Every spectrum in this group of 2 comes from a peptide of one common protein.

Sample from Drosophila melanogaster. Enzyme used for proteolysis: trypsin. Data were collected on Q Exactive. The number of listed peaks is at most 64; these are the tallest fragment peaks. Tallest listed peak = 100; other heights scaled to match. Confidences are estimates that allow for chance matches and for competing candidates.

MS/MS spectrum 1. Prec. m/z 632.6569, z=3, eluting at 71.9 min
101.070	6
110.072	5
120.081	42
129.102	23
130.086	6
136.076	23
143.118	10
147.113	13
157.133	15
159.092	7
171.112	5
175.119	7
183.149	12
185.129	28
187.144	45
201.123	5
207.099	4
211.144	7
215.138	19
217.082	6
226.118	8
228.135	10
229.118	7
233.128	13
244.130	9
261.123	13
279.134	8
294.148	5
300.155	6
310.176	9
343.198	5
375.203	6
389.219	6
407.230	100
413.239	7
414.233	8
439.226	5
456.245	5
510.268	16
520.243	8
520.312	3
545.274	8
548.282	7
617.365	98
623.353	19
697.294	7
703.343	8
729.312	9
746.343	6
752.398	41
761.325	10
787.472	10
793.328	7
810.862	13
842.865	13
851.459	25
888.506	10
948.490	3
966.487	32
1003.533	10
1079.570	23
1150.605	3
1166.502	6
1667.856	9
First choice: DKVAMSNFDTGIPLPYK
ID confidence: 99%
Explained peaks:
imm. F	120.081
y1-H2O	129.102
y1-NH3	130.086
imm. Y	136.076
VA-CO internal	143.118
y1	147.113
VA internal	171.112
IP-CO internal	183.149
IP internal	211.144
DT internal	217.082
b2-H2O	226.118
PY-CO internal	233.128
b2	244.130
PY internal	261.123
y2	310.176
b3	343.198
y3-H2O	389.219
y3	407.230
b4	414.233
y4	520.312
b5	545.274
y5	617.365
b7-NH3	729.312
b7	746.343
y7	787.472
y8	888.506
y9	1003.533
y10	1150.605
b11	1166.502

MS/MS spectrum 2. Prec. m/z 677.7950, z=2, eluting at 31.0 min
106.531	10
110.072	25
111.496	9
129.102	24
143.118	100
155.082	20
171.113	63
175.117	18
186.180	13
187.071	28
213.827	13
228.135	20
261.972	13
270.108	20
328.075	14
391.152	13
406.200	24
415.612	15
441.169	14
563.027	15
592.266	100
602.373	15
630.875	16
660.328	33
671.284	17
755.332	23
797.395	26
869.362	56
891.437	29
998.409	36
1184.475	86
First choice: AVGEENYGEGSSR
ID confidence: 99%
Explained peaks:
a2	143.118
b2	171.113
y1	175.117
GE internal	187.071
b3	228.135
y4	406.200
y6	592.266
y7	755.332
y8	869.362
y9	998.409
y11	1184.475

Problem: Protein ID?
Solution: Aconitate hydratase, mitochondrial (mAcon2, Q8T4D6).

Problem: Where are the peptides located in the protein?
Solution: DKVAMSNFDTGIPLPYK (28-44), AVGEENYGEGSSR (657-669).

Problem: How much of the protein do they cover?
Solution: A total of 30 of 783 residues (4%).